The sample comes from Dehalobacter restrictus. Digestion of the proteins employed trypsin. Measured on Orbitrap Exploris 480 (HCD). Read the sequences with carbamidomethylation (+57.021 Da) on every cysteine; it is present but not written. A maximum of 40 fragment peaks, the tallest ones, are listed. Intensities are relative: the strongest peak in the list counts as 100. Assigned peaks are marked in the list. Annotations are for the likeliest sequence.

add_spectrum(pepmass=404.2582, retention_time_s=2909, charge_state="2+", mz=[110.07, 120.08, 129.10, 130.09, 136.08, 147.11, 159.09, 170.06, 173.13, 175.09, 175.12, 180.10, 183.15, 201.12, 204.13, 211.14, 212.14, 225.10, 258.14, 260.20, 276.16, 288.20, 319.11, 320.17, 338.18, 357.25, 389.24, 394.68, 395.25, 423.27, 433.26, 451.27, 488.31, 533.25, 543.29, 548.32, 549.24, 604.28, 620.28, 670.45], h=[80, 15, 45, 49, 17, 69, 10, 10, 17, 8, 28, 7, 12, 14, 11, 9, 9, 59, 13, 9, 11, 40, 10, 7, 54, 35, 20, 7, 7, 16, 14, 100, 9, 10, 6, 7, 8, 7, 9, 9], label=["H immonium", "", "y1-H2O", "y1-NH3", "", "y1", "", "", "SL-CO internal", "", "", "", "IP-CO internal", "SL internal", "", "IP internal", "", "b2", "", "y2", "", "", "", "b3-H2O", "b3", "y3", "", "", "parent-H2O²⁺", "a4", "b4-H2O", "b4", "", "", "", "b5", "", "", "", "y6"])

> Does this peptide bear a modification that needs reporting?
None to report.

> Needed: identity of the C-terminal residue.
Lysine, symbol K.

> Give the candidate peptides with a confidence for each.
- HSLIPIK (prob. 99%)

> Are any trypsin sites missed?
Missed sites: 0.

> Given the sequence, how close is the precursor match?
m/z (calc) = 404.2580; error = +0.5 ppm.